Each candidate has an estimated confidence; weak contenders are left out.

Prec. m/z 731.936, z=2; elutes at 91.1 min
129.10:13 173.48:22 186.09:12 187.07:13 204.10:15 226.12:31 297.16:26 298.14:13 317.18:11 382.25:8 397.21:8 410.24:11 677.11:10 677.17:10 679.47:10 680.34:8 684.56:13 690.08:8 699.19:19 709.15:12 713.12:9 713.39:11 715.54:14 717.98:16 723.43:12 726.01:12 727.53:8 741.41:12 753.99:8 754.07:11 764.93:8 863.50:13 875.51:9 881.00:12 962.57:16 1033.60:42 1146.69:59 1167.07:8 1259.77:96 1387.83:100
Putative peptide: KLPQPEAVVALLQG
P(correct): 90%
Next best: nothing close
Mods: none
Chemical formula: C67H115N17O19
Matched intensity: 57%
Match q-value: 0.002
Measured neutral mass: 1461.857 Da
Residues whose order the peaks leave open: K1-V8
Assignments:
186.09  y2-H2O
187.07  y2-NH3
204.10  y2
226.12  internal PQ
298.14  internal PEA
317.18  y3
397.21  internal PEAV
863.50  b8
962.57  b9
1033.60  b10
1146.69  b11
1259.77  b12
1387.83  b13

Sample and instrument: The sample was sourced from Homo sapiens. Sample conditions: run type: fraction series; strain: SK-N-MC expressing HLA-A*02:01; material: cells; health: Ewing sarcoma; treatment: untreated; extract: HLA class I peptides (bb7.2 immunoprecipitation); fraction: 9. Proteolytic digestion was not part of the sample preparation. MS used: Orbitrap Fusion.